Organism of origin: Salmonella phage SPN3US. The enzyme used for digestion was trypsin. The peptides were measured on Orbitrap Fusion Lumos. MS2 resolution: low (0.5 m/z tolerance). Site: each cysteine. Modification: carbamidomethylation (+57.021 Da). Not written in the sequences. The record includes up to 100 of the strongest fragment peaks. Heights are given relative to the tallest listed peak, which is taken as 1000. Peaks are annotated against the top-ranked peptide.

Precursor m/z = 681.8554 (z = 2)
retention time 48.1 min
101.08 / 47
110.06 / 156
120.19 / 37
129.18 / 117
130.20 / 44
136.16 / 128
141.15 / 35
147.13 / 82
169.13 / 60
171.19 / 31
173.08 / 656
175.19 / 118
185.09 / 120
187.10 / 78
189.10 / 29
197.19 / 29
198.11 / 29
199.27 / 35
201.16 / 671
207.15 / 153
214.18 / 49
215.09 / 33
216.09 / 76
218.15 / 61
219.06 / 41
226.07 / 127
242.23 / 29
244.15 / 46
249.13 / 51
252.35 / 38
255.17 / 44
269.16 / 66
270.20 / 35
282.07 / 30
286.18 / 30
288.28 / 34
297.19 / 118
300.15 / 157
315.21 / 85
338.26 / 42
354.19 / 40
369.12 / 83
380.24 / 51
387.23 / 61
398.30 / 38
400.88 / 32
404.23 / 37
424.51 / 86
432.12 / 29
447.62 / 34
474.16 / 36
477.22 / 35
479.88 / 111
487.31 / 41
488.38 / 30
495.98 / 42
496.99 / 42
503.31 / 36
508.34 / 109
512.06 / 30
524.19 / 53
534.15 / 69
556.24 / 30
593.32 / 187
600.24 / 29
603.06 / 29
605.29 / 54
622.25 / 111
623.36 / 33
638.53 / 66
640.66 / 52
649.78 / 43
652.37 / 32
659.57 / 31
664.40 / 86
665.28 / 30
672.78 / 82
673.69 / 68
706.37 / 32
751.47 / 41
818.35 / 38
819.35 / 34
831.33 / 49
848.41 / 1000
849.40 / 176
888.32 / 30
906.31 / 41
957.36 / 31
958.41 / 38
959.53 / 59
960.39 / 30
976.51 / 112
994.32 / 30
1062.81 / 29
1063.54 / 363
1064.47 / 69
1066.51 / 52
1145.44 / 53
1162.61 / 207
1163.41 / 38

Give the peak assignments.
136.16 = immonium Y | 173.08 = a2+ | 175.19 = y1+ | 201.16 = b2+ | 300.15 = b3+ | 338.26 = y2+ | 369.12 = b4-H2O+ | 387.23 = b4+ | 479.88 = y8-H2O++ | 487.31 = a5+ | 508.34 = y4+ | 605.29 = y5-NH3+ | 622.25 = y5+ | 623.36 = y5+ M+1 | 672.78 = p-H2O++ | 751.47 = y6+ | 848.41 = y7+ | 849.40 = y7+ M+1 | 958.41 = y8-H2O+ | 976.51 = y8+ | 1063.54 = y9+ | 1064.47 = y9+ M+1 | 1162.61 = y10+

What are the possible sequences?
TVVSQPENGLYR
Reliability: almost certain, 99%
Other contenders: n/a

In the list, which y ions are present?
y1, y2, y4, y5, y6, y7, y8, y9 and y10.

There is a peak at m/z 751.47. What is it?
Identity of m/z 751.47: y6+ - the last 6 residues (ENGLYR), charge 1+.